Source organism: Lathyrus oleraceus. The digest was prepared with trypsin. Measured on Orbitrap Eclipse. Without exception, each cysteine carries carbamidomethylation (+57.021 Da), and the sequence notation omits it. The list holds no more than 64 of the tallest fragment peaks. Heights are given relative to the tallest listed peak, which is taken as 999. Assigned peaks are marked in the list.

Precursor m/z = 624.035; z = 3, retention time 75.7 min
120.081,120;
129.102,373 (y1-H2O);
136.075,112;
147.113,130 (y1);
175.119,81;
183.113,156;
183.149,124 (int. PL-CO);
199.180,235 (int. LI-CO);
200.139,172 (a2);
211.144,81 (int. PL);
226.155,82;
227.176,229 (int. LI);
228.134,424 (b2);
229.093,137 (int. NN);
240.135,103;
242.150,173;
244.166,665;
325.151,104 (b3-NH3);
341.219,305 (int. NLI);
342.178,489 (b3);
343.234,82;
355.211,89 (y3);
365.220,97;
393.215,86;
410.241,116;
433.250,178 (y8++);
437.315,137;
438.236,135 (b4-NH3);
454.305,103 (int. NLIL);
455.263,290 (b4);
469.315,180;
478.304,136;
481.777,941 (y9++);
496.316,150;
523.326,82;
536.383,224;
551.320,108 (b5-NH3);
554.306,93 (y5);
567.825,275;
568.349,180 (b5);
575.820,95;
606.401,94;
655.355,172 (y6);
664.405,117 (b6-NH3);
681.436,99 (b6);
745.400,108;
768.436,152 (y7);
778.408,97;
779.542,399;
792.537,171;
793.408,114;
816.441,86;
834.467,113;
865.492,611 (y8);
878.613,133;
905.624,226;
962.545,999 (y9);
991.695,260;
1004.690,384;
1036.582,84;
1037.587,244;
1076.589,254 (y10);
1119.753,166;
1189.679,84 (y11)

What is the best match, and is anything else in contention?
INNLILINPPLTAQHAK, high

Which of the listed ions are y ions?
y1, y3, y5, y6, y7, y8, y9, y10 and y11.

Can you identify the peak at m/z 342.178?
That peak, m/z 342.178, is b3: the first 3 residues (INN), charge 1+.